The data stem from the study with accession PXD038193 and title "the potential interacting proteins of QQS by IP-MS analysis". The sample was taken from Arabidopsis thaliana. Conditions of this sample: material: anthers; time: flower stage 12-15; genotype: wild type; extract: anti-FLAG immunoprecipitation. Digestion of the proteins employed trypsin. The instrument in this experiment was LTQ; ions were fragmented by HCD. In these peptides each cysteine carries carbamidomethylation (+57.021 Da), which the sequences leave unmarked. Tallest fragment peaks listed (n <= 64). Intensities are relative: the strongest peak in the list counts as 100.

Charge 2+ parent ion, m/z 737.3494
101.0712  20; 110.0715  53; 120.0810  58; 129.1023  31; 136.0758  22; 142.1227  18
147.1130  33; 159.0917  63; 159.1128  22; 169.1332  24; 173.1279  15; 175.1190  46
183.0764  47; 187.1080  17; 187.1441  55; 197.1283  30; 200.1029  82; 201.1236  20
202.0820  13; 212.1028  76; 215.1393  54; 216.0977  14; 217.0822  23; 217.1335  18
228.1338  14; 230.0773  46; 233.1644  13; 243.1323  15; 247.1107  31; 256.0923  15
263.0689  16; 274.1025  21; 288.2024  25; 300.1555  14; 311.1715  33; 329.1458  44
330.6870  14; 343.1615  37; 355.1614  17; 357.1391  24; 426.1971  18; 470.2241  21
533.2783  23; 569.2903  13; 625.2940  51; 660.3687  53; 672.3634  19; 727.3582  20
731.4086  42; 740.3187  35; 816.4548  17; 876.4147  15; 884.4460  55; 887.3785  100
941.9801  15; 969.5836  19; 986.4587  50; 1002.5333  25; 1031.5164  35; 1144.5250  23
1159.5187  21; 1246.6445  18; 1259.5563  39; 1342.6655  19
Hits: {"LTDGTVFDSSFER": "99%"}
Elemental formula: C64H96N16O24
Precursor error: +4.0 ppm
Explained intensity: 26%
Observed mass: 1472.684 Da
Fragment assignments: 120.0810 -> imm. F, 187.1441 -> a2+, 215.1393 -> b2+, 625.2940 -> y5+, 986.4587 -> y8+, 175.1190 -> y1+, 1259.5563 -> y11+, 740.3187 -> y6+, 197.1283 -> b2-H2O+, 1144.5250 -> y10+, 274.1025 -> int TDG, 470.2241 -> b5-H2O+, 256.0923 -> int TDG-H2O, 569.2903 -> b6-H2O+